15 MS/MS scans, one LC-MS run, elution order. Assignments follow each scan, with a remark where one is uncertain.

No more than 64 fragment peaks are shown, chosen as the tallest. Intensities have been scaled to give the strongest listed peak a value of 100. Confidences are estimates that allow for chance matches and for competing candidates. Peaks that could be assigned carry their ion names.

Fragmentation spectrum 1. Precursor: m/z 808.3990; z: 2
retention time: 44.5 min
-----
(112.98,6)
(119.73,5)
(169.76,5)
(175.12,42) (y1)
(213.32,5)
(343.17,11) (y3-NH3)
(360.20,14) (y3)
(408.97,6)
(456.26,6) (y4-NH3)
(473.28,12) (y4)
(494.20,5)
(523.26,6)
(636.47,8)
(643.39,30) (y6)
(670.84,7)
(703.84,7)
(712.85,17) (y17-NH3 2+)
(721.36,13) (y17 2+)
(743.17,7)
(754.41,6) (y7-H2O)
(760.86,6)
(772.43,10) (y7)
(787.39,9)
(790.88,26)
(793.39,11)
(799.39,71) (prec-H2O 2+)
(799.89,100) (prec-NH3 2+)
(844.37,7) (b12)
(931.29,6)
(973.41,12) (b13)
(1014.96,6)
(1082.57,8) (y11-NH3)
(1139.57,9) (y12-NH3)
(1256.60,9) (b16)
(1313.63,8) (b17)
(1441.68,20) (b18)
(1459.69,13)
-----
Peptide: SSGGGGGGGGGREGLLGQR
Certainty: 90%
PTMs: none

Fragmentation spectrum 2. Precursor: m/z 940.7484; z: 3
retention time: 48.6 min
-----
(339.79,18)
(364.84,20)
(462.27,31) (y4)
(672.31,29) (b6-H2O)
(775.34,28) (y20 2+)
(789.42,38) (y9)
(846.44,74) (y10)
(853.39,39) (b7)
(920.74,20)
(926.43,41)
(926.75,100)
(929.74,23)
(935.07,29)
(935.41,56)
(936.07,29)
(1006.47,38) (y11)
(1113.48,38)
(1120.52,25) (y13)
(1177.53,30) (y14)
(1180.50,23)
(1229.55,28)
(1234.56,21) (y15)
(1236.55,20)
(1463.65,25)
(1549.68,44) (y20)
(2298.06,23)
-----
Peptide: YSSSKHYSSSRSGGGGGGGGC[Carbamidomethyl]GGGGGVSSLR picked at isotope +1
Certainty: 90%
PTMs: carbamidomethylation on C21

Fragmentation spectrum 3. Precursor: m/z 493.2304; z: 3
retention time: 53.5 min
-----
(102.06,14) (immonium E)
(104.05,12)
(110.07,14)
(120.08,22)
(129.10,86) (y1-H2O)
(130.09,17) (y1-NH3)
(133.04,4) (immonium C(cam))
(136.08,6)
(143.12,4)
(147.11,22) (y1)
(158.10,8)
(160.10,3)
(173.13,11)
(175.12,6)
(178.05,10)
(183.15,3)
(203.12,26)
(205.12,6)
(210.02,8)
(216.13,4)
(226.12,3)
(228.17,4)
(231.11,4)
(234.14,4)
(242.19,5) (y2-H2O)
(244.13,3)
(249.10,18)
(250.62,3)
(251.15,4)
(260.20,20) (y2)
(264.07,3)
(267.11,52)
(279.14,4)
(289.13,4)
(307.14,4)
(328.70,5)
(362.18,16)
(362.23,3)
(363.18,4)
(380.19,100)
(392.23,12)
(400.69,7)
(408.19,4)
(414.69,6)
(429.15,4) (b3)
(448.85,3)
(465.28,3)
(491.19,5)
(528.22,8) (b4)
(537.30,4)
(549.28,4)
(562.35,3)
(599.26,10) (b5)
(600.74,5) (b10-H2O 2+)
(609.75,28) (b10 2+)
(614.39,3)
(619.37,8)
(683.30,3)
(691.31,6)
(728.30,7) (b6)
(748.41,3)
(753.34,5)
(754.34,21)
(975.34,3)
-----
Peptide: C[Pyro-carbamidomethyl]REVAESC[Carbamidomethyl]KDIK
Certainty: 70%

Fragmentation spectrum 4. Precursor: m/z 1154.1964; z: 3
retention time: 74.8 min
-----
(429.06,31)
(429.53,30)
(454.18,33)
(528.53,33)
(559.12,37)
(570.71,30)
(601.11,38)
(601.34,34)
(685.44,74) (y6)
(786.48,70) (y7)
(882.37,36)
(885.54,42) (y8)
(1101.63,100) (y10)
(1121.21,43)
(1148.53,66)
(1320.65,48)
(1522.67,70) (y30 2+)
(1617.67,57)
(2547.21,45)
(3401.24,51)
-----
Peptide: KVTSPSSSSSSSSSDSESDDEADVSEVTPRVVSK picked at isotope +1
Certainty: 60%

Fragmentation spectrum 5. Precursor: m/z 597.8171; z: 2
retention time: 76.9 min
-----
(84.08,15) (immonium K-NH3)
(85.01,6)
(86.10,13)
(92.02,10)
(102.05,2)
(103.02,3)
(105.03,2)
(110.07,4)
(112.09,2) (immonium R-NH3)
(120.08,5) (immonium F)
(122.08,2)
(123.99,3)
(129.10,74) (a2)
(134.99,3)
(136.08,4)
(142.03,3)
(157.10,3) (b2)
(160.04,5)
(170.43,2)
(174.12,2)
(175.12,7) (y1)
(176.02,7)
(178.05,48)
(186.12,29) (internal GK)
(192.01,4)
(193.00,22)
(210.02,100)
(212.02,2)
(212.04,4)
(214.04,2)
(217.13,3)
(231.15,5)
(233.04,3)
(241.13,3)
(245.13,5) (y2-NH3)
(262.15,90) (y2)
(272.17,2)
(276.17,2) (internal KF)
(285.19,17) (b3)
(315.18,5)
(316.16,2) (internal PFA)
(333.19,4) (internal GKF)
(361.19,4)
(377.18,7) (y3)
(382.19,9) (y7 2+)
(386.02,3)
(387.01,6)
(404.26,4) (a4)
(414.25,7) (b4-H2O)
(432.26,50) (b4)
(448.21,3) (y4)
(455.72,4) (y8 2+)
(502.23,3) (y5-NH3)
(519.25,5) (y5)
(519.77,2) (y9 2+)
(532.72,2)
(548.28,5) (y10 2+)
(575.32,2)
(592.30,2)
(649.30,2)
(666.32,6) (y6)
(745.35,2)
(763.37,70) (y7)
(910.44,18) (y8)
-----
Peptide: VGKFPFAAN[Deamidated]SR
Certainty: 99%
PTMs: deamidation on N9

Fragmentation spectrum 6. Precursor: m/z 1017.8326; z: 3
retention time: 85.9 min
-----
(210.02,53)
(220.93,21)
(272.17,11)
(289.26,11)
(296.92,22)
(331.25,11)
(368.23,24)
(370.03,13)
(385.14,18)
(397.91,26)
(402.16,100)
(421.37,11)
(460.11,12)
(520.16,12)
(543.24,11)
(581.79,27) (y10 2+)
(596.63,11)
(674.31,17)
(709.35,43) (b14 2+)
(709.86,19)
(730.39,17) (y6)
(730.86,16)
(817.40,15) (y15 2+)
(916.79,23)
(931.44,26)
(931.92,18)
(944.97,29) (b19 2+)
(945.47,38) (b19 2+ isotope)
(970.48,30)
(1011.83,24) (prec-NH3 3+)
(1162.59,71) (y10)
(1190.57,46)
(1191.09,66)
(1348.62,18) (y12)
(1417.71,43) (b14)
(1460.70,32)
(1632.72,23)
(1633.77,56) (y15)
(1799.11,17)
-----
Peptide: ALSAPRADAKAYSDPSTGEPATYGELQQR picked at isotope +1
Certainty: 60%

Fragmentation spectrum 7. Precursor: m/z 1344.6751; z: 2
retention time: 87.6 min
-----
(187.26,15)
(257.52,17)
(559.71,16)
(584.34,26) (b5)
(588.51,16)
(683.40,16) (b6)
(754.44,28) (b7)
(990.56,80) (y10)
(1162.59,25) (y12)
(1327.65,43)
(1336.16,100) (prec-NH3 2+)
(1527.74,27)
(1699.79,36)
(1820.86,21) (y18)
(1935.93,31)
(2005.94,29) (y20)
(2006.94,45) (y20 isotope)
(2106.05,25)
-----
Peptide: KLVQDVANNTNEEAGDGTTTATVLAR
Certainty: 60%

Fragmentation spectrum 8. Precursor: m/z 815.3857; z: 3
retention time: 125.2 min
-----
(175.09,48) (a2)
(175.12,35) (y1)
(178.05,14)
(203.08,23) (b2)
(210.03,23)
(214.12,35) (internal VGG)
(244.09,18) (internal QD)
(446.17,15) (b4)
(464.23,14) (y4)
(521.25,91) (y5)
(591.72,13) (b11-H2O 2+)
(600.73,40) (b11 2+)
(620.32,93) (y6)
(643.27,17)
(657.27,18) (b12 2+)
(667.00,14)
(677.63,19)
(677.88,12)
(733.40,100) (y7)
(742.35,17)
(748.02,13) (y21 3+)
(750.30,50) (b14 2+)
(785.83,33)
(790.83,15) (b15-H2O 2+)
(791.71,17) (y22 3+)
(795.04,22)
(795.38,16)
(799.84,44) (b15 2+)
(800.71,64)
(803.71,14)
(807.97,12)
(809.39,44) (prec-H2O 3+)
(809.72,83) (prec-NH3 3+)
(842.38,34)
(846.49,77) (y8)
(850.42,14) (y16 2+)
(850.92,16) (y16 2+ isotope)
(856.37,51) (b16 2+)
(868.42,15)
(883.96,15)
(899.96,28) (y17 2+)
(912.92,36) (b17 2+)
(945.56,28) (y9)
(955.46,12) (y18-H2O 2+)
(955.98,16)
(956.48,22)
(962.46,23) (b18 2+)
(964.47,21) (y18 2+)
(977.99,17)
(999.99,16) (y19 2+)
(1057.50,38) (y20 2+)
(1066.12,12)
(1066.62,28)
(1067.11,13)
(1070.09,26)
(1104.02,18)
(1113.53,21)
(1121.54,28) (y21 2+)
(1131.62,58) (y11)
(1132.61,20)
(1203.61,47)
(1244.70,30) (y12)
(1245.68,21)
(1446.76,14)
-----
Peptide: AMQDAEVSKSDIGEVILVGGMTR plus a calcium ion in place of two protons (+37.947 Da), site not determined
Certainty: 90%

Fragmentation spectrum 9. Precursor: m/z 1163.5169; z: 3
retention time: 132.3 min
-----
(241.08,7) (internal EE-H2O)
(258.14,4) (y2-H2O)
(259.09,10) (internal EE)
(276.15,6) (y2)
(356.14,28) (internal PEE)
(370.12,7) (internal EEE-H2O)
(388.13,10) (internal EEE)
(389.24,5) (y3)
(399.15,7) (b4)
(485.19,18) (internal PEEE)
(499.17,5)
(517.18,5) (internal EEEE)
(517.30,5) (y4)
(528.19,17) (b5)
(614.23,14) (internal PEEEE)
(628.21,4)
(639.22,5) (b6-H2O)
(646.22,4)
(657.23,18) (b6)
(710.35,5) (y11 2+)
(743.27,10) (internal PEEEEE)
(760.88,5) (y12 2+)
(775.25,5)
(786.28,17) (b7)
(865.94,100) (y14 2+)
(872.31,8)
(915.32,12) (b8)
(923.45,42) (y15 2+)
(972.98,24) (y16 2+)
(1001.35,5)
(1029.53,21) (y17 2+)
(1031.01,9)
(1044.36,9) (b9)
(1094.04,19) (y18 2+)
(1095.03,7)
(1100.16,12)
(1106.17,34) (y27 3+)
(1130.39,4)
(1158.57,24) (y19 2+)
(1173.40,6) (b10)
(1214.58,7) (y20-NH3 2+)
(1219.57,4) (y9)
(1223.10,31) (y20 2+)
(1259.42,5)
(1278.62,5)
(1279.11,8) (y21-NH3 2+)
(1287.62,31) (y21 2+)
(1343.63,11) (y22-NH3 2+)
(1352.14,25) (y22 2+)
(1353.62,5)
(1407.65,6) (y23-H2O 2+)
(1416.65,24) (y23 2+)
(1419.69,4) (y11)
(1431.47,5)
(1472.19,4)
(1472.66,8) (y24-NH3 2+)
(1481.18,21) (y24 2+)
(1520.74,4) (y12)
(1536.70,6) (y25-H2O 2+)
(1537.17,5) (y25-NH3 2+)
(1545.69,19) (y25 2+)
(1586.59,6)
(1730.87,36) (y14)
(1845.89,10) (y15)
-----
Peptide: GDPEEEEEEEEELVDPLTTVREQC[Carbamidomethyl]EQLEK
Certainty: 99%
PTMs: carbamidomethylation on C24

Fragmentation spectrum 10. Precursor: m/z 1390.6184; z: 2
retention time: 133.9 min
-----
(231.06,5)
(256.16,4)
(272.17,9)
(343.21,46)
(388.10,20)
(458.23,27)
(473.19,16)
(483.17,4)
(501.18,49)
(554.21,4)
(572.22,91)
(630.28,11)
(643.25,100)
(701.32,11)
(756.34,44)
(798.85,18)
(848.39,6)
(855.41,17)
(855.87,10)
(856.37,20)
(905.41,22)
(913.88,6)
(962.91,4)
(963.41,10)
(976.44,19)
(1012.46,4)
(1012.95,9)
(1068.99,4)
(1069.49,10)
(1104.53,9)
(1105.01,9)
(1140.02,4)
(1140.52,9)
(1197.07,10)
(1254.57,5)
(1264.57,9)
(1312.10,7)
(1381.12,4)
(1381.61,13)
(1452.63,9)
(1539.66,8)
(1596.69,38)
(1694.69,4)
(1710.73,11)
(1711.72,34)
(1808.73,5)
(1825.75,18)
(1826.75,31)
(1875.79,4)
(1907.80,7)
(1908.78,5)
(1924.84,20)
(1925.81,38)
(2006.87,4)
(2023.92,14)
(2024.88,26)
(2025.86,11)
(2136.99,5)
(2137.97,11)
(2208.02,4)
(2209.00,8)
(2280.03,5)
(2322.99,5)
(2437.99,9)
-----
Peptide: unidentified

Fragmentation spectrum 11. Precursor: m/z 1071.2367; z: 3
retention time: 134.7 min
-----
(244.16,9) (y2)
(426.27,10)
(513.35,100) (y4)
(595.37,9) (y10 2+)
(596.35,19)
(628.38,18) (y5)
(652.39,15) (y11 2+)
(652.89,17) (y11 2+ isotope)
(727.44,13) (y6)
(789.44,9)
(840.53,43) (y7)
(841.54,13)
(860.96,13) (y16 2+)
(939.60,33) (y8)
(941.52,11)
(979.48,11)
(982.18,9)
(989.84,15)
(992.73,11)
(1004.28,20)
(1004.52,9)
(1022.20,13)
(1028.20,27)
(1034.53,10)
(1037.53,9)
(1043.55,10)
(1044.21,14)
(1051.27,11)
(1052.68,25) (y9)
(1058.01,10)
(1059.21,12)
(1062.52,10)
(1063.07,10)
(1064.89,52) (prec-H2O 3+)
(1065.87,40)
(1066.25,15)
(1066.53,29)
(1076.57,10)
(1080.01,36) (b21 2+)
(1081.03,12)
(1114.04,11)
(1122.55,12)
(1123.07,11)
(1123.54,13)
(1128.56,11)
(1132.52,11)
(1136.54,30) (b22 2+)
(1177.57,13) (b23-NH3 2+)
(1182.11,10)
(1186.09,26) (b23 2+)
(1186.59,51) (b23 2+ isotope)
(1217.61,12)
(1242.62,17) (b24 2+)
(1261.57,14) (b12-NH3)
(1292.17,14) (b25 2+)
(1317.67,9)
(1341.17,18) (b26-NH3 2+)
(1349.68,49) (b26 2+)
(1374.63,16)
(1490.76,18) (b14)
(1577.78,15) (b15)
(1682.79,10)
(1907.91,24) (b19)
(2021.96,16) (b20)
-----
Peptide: AMADALLERGYSLVSGGTDNHLVLVDLRPK picked at isotope +1
Certainty: 90%
PTMs: none

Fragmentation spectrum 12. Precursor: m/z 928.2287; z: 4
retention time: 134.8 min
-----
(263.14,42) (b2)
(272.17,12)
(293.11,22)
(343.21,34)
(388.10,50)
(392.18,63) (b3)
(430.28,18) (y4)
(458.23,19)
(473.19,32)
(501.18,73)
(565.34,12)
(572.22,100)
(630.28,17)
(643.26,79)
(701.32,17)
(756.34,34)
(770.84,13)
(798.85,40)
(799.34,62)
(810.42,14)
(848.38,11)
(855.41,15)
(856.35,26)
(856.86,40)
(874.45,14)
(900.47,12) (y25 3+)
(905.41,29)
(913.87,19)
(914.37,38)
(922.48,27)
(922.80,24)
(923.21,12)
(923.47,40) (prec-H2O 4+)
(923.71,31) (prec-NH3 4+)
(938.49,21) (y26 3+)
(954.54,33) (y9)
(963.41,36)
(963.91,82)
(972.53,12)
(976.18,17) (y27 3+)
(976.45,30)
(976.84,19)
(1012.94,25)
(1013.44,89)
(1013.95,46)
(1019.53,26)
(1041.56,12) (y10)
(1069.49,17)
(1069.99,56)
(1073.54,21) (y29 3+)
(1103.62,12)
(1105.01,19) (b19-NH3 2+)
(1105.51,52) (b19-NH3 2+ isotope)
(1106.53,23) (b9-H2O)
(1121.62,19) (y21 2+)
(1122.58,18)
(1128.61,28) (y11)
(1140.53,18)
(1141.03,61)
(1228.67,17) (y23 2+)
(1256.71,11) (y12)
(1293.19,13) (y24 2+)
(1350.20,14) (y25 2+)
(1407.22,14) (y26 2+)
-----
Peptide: YVEVYEINNEDVDALMKSLQVKSSPVVNDGVVR picked at isotope +1
Certainty: 90%
PTMs: none

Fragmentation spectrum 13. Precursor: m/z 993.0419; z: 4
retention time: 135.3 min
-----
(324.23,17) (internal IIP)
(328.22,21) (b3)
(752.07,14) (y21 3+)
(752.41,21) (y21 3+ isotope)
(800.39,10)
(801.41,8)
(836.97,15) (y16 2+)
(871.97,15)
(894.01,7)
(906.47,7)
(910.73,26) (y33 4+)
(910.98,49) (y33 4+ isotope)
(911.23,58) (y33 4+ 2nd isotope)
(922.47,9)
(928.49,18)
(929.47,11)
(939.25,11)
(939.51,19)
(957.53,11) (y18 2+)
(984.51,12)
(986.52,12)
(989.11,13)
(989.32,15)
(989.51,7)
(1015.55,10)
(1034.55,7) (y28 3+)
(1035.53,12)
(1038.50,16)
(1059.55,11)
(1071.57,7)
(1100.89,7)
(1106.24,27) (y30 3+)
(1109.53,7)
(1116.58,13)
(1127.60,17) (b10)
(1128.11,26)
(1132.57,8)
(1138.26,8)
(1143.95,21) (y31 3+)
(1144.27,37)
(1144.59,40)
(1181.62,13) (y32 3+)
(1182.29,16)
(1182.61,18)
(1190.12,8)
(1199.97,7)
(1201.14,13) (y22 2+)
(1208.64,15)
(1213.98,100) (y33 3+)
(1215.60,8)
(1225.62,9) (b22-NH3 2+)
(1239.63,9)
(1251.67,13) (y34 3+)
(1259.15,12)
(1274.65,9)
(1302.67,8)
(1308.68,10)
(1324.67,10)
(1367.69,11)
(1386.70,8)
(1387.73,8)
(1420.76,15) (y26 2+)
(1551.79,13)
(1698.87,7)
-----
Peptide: TIIPLISQC[Carbamidomethyl]TPKVDFPQDQLATLTGRIQEAGTEVVK picked at isotope +2
Certainty: 25%
Alternatives: TIIPLISQC[Carbamidomethyl]TPKVDFPQDQLTALTGRIQEAGTEVVK picked at isotope +2 25%; TIIPLISQC[Carbamidomethyl]TPKVDFPQ[Deamidated]DQLTALTGRIQEAGTEVVK picked at isotope +1 15%; TIIPLISQC[Carbamidomethyl]TPKVDFPQDQ[Deamidated]LTALTGRIQEAGTEVVK picked at isotope +1 10%

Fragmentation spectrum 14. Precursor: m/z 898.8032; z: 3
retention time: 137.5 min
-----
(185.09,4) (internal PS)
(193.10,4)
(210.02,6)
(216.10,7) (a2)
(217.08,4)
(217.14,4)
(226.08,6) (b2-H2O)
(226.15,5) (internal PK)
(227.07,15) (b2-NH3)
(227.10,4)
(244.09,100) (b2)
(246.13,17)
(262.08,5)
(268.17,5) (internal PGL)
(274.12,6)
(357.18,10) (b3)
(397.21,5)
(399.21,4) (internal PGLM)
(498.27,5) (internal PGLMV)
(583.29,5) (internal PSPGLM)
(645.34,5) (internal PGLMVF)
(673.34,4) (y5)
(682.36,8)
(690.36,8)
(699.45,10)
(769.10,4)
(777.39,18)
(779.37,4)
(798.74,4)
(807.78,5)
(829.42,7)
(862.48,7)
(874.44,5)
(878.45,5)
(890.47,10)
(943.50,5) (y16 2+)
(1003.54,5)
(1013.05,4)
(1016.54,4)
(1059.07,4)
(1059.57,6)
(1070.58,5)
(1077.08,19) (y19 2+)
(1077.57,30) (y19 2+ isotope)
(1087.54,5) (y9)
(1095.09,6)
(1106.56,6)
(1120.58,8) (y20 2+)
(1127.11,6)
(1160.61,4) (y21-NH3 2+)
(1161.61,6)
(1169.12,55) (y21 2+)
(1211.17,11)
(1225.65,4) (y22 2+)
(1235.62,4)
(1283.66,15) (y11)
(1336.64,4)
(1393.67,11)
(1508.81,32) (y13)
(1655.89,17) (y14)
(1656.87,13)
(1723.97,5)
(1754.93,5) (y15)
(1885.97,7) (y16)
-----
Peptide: DQIPSPGLMVFPKPVTALEYTFSR picked at isotope +1
Certainty: 90%
PTMs: none

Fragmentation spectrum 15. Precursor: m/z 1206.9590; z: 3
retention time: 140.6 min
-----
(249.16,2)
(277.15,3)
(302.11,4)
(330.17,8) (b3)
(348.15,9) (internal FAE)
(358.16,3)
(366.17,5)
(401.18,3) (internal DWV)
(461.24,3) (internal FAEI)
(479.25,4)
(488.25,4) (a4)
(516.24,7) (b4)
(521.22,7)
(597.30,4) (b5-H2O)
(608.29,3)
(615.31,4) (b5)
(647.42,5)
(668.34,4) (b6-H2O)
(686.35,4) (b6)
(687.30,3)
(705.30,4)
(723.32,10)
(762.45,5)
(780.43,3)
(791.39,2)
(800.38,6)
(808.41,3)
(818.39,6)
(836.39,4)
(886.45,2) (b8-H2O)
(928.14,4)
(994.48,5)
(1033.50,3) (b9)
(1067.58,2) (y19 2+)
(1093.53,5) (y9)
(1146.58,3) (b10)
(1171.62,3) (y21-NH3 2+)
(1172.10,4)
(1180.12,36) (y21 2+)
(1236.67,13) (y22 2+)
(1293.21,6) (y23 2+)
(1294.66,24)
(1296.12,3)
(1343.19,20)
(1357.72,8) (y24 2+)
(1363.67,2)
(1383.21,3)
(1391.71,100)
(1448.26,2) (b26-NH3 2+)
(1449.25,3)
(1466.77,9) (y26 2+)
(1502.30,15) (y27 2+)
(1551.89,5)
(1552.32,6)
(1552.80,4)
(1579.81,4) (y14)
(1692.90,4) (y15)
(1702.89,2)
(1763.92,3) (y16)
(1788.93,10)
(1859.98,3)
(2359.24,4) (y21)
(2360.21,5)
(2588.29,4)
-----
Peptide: TIDWVAFAEIIPQNQKAIASSLKSWNETLTSR picked at isotope +1
Certainty: 40%

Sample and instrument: The study covers Homo sapiens and Mus musculus. Peptides were generated by digestion with trypsin. Instrument of acquisition: Q Exactive.